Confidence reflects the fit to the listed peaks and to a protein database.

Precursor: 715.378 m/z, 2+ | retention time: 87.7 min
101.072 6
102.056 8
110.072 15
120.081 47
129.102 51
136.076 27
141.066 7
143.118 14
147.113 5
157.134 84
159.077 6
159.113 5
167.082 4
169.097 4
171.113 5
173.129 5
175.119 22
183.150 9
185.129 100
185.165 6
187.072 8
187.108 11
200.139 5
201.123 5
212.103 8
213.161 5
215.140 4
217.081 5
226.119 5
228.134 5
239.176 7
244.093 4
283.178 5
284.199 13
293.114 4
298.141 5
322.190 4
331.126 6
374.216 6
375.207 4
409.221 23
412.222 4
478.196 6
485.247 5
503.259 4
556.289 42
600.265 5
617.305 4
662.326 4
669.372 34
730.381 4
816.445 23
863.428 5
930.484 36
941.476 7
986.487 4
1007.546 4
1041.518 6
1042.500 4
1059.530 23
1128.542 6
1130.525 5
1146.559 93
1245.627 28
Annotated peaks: imm(E) = 102.056 | imm(F) = 120.081 | a(2) = 157.134 | internal VS-CO = 159.113 | internal VS-H2O = 169.097 | y(1) = 175.119 | b(2) = 185.129 | internal LV-CO = 185.165 | internal VS = 187.108 | internal LV = 213.161 | internal SE = 217.081 | internal EN = 244.093 | b(3) = 284.199 | y(2) = 322.190 | internal SEN = 331.126 | y(3) = 409.221 | internal SENF = 478.196 | y(4) = 556.289 | y(5) = 669.372 | y(6) = 816.445 | y(7) = 930.484 | y(8)-H2O = 1041.518 | y(8)-NH3 = 1042.500 | y(8) = 1059.530 | y(9)-H2O = 1128.542 | y(9) = 1146.559 | y(10) = 1245.627
Top hit: ALVSENFIFSFR
Est. probability: 0.99
Alternatives: nothing close
Formula: C68H100N16O18 | Theoretical neutral mass: 1428.7402 Da | Explained intensity: 70% | Protein match: Interferon-induced very large GTPase 1 (Gvin1, Q80SU7) | Residues: 1731-1742 | Taxon: Mus musculus | Observed mass: 1428.741 Da | Order not shown by the fragments: A1-L2

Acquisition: The sample was obtained from Mus musculus. Experimental condition: strain: NRAS-mutated mouse melanoma cells; material: cultured melanoma cells; medium: HAM F-12 with 10% fetal bovine serum; extract: anti-ARAF immunoprecipitation, on-bead tryptic digest. The digest was prepared with trypsin. Acquired on Q Exactive HF-X with HCD.